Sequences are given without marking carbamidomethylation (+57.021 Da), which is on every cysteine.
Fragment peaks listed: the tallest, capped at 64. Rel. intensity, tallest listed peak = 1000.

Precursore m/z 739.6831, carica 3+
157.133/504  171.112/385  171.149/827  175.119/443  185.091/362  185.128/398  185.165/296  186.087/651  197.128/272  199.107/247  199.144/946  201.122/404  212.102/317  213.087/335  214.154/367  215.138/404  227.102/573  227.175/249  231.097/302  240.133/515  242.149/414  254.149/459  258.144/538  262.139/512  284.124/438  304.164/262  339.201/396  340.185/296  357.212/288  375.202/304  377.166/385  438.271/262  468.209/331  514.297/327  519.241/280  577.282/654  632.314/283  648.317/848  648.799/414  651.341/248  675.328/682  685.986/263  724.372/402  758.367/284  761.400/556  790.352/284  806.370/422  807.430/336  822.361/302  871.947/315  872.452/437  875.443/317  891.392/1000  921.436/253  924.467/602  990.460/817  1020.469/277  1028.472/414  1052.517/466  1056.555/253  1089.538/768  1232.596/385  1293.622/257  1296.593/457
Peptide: GTITEMAYSPNGAYLATVDDK
Assignment confidence: probable, 90%
Modifications: none
Elemental formula: C96H149N23O35S
Explained intensity: 17%
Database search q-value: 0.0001
Protein: WD repeat domain 1 (WDR1, A0A671UEA4)
Position in protein: 486-506
Stretches of unproven order: G1-S9, P10-N11, G12-A13, T17-V18, D20-K21
Peak labels: 254.149 = b3-H2O+, 262.139 = y2+, 377.166 = y3+, 577.282 = y5+, 632.314 = y12++, 648.317 = y6+, 761.400 = y7+, 924.467 = y8+, 1052.517 = y10+
Another precursor seems to contribute: VVVSAPSPDAPM[+15.9949]FVMGVNEEK/3 at m/z 740.37, with 199.144 = b2+, 519.241 = y4+, 675.328 = y6+, 806.370 = y7+, 1296.593 = y11+

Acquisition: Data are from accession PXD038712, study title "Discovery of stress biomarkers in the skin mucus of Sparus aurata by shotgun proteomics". Taxon: Sparus aurata. Enzyme: trypsin. MS instrument: Q Exactive.